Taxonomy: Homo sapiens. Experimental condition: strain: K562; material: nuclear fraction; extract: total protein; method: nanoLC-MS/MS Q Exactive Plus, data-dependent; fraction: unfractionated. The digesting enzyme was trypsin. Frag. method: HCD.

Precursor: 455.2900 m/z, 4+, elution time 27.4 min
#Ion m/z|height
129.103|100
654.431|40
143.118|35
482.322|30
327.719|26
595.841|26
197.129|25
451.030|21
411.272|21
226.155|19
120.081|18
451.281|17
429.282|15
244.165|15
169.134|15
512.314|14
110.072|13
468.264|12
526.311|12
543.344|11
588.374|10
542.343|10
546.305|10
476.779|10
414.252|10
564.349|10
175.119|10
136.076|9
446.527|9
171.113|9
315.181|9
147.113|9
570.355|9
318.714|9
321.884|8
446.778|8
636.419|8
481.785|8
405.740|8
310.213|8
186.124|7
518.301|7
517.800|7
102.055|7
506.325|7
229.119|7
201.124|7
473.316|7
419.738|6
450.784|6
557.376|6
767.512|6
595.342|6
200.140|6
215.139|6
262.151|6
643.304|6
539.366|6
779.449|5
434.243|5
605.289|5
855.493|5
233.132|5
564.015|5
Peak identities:
y1	147.113
y2	244.165
y4	429.282
y5	557.376
y6	654.431
y6 2+	327.719
y7	767.512
y9 2+	482.322
y9 3+	321.884
y15 3+	564.015
b7	855.493
b8 2+	476.779
b9 2+	526.311
y1-H2O	129.103
y2-H2O	226.155
y4-H2O	411.272
b7-NH3 2+	419.738
b8-NH3 2+	468.264
b9-NH3 2+	517.800
precursor-H2O 4+	450.784
precursor-NH3 4+	451.030
internal-LPV	310.213
imm. E	102.055
precursor-NH3 4+ 13C	451.281
b9-NH3 2+ 13C	518.301
Suggested sequence: KLNKEELPVIPKGKPK
Probability: 90%
Molecular formula: C84H148N22O22
Precursor mass error: +9.4 ppm
Matched intensity: 52%
Backbone bonds with an ion: 9 of 15
Neutral mass: 1817.131 Da
Residues the ladder does not order: L2-L7, G13-K14